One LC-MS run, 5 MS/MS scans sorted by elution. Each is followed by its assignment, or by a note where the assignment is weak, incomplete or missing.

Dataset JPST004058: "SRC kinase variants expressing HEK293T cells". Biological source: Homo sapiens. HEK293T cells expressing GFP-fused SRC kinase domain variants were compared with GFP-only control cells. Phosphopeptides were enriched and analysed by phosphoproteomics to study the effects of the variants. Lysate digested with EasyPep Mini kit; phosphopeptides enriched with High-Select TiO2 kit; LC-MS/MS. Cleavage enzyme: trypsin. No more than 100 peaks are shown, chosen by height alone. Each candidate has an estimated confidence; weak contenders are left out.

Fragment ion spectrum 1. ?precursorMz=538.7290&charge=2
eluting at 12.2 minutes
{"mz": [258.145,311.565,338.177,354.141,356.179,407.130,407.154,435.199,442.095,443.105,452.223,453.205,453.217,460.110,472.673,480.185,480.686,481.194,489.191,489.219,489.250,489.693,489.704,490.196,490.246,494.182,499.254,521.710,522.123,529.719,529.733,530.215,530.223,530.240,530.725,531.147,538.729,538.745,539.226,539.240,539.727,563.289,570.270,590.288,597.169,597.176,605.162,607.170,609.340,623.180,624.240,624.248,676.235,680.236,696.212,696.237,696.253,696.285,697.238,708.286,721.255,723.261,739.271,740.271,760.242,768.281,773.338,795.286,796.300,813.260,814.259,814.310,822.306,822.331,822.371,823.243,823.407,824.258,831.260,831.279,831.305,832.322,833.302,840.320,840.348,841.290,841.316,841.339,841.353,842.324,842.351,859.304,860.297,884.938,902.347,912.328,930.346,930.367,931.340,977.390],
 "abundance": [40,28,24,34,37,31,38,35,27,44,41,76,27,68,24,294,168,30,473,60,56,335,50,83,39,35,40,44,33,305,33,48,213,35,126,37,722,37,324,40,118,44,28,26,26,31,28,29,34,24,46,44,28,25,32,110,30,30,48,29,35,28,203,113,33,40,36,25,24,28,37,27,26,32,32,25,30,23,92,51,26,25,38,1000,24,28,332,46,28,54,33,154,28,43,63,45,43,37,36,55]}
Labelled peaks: y4 624.240 | y5 739.271 | y6 840.320 | y7 977.390 | y7^2 489.191 | b3 338.177 | b4 453.205 | b5 696.237 | b6 859.304 | b7 930.346 | y5-H2O 721.255 | y6-H2O 822.306 | y7-H2O^2 480.185 | b4-H2O 435.199 | b6-H2O 841.290 | b7-H2O 912.328 | a6 831.305 | a7 902.347 | parent-H2O^2 529.719 | parent^2 538.729 | HTD internal 354.141 | TDY[+79.9663] internal 460.110 | HTDY[+79.9663] internal 597.169 | y7-H2O^2 M+1 480.686 | y7^2 M+1 489.693 | y7^2 M+2 490.196 | parent-H2O^2 M+1 530.223 | parent-H2O^2 M+2 530.725 | parent^2 M+1 539.226 | parent^2 M+2 539.727 | b5 M+1 697.238 | y5 M+1 740.271
Proposed peptide: VHTDY[+79.9663]YAK (probable) or VHTDYY[+79.9663]AK (unlikely)

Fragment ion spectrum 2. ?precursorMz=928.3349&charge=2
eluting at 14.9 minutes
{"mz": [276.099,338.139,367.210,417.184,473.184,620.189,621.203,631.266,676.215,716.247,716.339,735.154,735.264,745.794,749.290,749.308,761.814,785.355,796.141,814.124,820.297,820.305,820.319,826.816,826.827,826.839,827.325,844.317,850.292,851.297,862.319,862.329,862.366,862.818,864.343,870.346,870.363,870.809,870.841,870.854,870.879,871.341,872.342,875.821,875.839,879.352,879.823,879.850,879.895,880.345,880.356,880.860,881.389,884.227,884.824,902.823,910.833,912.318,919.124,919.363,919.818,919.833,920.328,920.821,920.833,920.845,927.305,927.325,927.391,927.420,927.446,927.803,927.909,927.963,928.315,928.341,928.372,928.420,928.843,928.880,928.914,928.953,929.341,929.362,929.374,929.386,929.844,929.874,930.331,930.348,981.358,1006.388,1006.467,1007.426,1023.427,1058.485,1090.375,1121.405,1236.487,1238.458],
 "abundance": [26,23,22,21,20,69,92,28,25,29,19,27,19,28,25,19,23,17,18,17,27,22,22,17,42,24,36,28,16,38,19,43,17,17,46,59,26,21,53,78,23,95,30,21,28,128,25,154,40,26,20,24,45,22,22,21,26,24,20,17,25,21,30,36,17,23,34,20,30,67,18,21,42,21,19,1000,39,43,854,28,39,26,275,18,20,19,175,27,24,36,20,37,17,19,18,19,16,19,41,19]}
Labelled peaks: y5 620.189 | y7 862.329 | y8 919.363 | y9 1006.388 | y10 1121.405 | y16^2 884.824 | b3 276.099 | b7 735.264 | b8 850.292 | b12 1236.487 | b16^2 875.821 | y7-H2O 844.317 | b5-H2O 473.184 | b11-H2O 1090.375 | b15-NH3^2 745.794 | parent-H3PO4^2 879.352 | parent-NH3^2 919.818 | parent^2 928.341 | parent-H3PO4^2 M+1 879.850 | parent-H3PO4^2 M+2 880.345 | parent-H3PO4^2 M+2 880.356 | parent-H3PO4^2 M+3 880.860 | parent-NH3^2 M+1 920.328 | parent-NH3^2 M+2 920.821 | parent-NH3^2 M+2 920.833 | parent^2 M+1 928.843
Proposed peptide: SMGSQEDDSGNKPSSY[+79.9663]S (possible) or SMGSQEDDSGNKPSS[+79.9663]YS (possible) or SMGSQEDDSGNKPS[+79.9663]SYS (unlikely)

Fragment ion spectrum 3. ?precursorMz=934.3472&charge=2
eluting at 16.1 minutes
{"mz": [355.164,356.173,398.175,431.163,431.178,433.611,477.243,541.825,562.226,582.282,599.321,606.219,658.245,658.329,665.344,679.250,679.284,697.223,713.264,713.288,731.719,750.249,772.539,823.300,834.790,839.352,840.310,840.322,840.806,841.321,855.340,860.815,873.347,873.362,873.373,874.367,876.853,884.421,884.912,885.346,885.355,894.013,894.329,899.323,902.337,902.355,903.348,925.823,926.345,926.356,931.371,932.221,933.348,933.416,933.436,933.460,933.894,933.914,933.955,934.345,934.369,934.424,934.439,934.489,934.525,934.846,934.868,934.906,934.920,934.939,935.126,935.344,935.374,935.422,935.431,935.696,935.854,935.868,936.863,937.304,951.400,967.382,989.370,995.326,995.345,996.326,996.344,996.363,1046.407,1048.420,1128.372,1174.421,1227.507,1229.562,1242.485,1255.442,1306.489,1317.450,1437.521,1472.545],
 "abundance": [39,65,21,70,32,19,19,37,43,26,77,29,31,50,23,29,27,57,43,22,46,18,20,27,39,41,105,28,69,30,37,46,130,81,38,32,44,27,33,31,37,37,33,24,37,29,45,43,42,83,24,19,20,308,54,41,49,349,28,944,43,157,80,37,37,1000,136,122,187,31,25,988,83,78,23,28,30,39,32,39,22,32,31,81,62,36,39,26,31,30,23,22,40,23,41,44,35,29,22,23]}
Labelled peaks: y8 873.347 | y12 1306.489 | y13 1437.521 | y17^2 840.310 | b6 431.178 | b7 562.226 | b9 823.300 | b11 995.345 | y8-H2O 855.340 | y11-H2O 1174.421 | y12-CH4SO 1242.485 | b8-H2O 658.245 | parent-H3PO4^2 885.355 | parent-CH4SO^2 902.355 | parent-NH3^2 925.823 | parent^2 934.345 | y17^2 M+1 840.806 | b11 M+1 996.344
Proposed peptide: MGGGGAMNM[+15.9949]GDPY[+79.9663]GSGGQK (likely) or MGGGGAMNM[+15.9949]GDPYGS[+79.9663]GGQK (unlikely)

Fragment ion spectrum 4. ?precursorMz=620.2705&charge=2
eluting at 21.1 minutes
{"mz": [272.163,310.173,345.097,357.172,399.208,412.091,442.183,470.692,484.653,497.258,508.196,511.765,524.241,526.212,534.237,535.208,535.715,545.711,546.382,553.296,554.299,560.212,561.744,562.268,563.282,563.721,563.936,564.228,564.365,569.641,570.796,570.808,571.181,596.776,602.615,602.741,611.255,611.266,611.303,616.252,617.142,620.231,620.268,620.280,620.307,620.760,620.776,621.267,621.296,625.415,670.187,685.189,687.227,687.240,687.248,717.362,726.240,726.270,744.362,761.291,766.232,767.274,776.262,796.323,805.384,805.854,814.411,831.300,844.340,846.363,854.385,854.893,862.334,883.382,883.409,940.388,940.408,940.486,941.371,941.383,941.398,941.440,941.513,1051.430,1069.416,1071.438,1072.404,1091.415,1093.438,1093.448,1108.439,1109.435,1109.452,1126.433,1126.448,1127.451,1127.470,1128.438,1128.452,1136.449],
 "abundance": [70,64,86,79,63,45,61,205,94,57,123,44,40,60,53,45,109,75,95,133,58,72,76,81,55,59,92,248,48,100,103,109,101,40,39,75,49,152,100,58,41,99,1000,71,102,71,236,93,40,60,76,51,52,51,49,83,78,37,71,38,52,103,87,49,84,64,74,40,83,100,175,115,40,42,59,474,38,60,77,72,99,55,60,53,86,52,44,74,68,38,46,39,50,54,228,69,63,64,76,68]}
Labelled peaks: y2 310.173 | y5 553.296 | y6 796.323 | y7^2 442.183 | y8 940.388 | y8^2 470.692 | y9 1069.416 | y9^2 535.208 | y10 1126.448 | y10^2 563.721 | b4 357.172 | b6 687.240 | b8 831.300 | b10 1093.438 | y9-H2O 1051.430 | y9-H2O^2 526.212 | y10-H2O 1108.439 | b7-H2O 726.240 | a3 272.163 | parent-H2O^2 611.266 | parent^2 620.268 | y5 M+1 554.299 | y10-H2O M+1 1109.435 | y10-H2O M+1 1109.452 | y10 M+1 1127.451 | y10 M+2 1128.452
Proposed peptide: LGEGSY[+79.9663]GSVYK (confident)

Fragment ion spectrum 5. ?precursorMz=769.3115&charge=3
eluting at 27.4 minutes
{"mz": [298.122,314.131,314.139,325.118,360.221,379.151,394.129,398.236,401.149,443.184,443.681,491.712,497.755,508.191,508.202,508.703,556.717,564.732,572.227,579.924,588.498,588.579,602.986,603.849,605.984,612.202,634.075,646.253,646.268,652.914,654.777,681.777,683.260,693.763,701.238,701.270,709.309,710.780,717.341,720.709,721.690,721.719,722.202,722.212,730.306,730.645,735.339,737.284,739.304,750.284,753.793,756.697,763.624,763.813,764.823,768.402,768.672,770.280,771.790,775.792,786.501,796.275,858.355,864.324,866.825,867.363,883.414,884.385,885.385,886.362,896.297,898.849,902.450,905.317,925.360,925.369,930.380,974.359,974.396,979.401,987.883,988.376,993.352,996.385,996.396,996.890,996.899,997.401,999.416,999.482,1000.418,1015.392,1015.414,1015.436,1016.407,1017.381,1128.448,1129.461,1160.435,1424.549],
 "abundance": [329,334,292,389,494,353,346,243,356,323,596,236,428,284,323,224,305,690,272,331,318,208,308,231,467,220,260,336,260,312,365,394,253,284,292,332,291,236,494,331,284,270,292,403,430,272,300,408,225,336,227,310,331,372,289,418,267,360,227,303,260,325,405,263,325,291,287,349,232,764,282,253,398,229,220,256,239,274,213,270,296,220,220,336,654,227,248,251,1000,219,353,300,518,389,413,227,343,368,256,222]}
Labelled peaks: y3 360.221 | y8 884.385 | y9 999.416 | y10 1128.448 | y10^2 564.732 | y11^2 646.268 | y12^2 710.780 | y17^2 996.396 | b7 886.362 | b8 1015.392 | y8-NH3 867.363 | y17-NH3^2 987.883 | b2-NH3 298.122 | b6-H2O 739.304 | b9-H2O 1160.435 | parent-NH3^3 763.624 | y8 M+1 885.385 | y17-NH3^2 M+1 988.376 | y17^2 M+1 996.890 | y17^2 M+1 996.899 | y17^2 M+2 997.401 | y9 M+1 1000.418 | y10 M+1 1129.461
Proposed peptide: WQPDTEEEYEDSS[+79.9663]GNVVNK (likely) or WQPDTEEEYEDS[+79.9663]SGNVVNK (unlikely)